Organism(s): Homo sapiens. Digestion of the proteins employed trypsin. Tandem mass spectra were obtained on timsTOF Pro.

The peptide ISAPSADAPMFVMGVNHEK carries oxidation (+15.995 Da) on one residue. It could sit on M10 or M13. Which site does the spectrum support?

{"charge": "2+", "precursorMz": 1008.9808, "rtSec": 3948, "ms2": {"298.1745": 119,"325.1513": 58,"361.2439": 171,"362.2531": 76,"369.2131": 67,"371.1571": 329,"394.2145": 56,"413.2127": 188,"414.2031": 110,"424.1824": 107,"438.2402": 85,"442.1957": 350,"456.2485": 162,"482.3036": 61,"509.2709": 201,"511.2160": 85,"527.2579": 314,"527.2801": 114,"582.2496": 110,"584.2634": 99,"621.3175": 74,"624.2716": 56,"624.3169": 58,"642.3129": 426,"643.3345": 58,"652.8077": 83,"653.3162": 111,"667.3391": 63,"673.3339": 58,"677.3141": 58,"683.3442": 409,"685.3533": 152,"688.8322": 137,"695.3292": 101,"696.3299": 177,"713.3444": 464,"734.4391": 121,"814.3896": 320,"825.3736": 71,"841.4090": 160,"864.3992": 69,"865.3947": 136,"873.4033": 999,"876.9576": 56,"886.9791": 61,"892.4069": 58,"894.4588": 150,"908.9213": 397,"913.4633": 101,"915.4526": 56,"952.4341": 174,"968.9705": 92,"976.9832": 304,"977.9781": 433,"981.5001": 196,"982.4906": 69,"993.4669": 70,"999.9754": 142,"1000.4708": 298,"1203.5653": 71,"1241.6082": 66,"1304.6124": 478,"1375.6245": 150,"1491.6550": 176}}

Ion evidence (y(7) at 814.3896, y(8) at 913.4633 and b(12) at 1203.5653) fits M10, not M13. The peptide is ISAPSADAPM(ox)FVMGVNHEK; the site is M10.

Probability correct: 90%
Lower-ranked matches: ISAPSADAP(ox)MFVMGVNHEK, probability 5%
Annotation (first sequence):
873.4033: y(16)(2+)
1304.6124: y(11)
713.3444: b(8)
642.3129: b(7)
683.3442: y(6)
908.9213: y(17)(2+)
442.1957: internal PSADA
371.1571: internal PSAD
814.3896: y(7)
527.2579: y(4)
976.9832: p-64(2+)
1000.4708: p-17(2+)
509.2709: b(6)-18
413.2127: y(3)
952.4341: y(18)(2+)
456.2485: b(5)
841.4090: y(16)-64(2+)
685.3533: a(8)
1375.6245: y(12)
999.9754: p-18(2+)
527.2801: b(6)
913.4633: y(8)
695.3292: b(8)-18
438.2402: b(5)-18
652.8077: y(11)(2+)
1203.5653: b(12)
864.3992: y(16)-18(2+)
369.2131: b(4)